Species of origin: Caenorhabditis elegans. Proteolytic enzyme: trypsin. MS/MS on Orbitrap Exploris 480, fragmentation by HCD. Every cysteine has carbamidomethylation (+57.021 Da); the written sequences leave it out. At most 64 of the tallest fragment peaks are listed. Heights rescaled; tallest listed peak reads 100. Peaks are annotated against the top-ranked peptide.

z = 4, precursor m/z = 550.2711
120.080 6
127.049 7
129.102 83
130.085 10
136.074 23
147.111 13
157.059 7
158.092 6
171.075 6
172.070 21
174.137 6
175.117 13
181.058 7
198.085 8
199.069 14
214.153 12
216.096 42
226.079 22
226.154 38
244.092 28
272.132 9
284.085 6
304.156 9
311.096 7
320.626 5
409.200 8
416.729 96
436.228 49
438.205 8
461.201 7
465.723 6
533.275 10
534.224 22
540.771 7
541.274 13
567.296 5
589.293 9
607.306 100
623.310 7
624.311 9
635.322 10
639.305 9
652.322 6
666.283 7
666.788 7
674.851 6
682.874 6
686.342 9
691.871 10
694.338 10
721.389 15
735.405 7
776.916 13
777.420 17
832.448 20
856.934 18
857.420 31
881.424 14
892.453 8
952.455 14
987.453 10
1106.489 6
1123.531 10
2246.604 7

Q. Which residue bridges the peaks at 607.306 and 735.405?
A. With a residue mass of 128.095, lysine (K) matches the gap of 128.099.

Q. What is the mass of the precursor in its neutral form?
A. It comes to 2197.055 Da, via (m/z − 1.00728) × 4.

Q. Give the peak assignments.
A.
y1 147.111
y3 409.200
y5 607.306
y5^2 304.156
y6 735.405
y7 832.448
y7^2 416.729
y11^2 635.322
y12^2 691.871
y14^2 776.916
y15^2 856.934
y16^2 892.453
y18^3 652.322
b2 244.092
y1-H2O 129.102
y1-NH3 130.085
y5-H2O 589.293
y8-NH3^2 465.723
y12-H2O^2 682.874
b2-H2O 226.079
b3-NH3 284.085
a2 216.096
int(GN) 172.070
int(PK) 226.154
int(HGKD) 438.205
int(PTFD) 461.201
int(PKPTFD) 686.342
immonium F 120.080
y14^2 M+1 777.420

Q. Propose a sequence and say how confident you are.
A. NEGNACGILHGKDPKPTFDK [confident]

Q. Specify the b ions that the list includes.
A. b2.